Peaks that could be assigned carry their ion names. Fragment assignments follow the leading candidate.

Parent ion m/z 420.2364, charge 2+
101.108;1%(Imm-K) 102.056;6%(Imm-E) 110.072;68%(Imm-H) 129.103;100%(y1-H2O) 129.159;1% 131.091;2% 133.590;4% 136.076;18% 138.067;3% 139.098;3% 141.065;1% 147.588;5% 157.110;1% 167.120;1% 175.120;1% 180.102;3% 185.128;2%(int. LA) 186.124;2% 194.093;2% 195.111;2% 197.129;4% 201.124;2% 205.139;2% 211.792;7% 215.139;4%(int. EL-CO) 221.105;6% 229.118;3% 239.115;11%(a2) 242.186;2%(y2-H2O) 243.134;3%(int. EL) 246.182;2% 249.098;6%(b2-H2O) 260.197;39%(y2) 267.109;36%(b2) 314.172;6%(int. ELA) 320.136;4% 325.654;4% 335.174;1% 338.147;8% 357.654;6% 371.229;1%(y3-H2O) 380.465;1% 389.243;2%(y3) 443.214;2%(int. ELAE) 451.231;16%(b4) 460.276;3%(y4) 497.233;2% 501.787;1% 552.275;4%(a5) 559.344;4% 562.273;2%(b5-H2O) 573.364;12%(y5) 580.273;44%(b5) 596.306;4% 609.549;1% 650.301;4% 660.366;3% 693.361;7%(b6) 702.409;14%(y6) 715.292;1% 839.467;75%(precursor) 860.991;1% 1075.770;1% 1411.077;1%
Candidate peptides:
  HELAELK - tentative
  HEALEIK - tentative

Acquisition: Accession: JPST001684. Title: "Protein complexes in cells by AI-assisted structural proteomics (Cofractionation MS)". The origin of the sample is Bacillus subtilis subsp. subtilis str. 168. The protein sample was treated with trypsin for digestion. The instrument in this experiment was Q Exactive.